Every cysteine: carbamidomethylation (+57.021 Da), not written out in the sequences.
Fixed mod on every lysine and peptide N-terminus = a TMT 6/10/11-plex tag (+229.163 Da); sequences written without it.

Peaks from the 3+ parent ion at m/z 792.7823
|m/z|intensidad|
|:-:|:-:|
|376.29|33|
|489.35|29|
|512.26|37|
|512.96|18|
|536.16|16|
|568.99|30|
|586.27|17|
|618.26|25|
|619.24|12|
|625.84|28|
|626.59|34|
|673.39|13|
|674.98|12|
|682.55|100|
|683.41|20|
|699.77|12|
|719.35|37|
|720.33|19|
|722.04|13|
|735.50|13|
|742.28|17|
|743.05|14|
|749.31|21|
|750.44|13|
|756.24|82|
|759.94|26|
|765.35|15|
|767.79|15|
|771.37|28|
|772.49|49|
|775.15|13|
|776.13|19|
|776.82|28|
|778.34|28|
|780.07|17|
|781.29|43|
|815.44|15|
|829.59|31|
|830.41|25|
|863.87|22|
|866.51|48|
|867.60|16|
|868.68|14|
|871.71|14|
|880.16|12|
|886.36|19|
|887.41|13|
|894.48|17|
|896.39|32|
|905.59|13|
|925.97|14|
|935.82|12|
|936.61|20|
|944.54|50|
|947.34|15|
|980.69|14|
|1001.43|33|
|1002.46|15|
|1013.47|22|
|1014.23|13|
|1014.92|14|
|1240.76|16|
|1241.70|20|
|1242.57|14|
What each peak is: 682.55: b10++; 756.24: b11++; 944.54: b14++; 772.49: b5; 866.51: y5; 512.26: b7++; 719.35: y4; 376.29: y1; 1001.43: b15++; 896.39: y13++; 829.59: b12++; 568.99: b8++ or y12+++; 489.35: y2; 625.84: b9++; 618.26: y3; 1013.47: y6; 886.36: b6; 720.33: y4 iso1; 586.27: b3; 1240.76: y8; 867.60: y5 iso1; 887.41: b6 iso1; 673.39: b4; 619.24: y3 iso1; 880.16: b13++
Peptide: QIDSVNHINLFFTELK
Posterior probability: 0.99
Modifications: only the fixed ones | Mass error: -0.2 ppm | Matched intensity: 53% | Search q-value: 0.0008 | Protein's organism: Homo sapiens | Residues whose order the peaks leave open: Q1-D3

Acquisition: Sample from Homo sapiens. The sample: material: cells (streptavidin-enriched proximity-labeled proteins); genotype: doxycycline-inducible AT1R-APEX overexpression; extract: biotin-streptavidin enrichment; method: TMT multiplexed labeling, Orbitrap. enzyme=trypsin. Spectra were acquired by CID fragmentation. Fragments were measured at unit resolution, so match them within 0.5 m/z.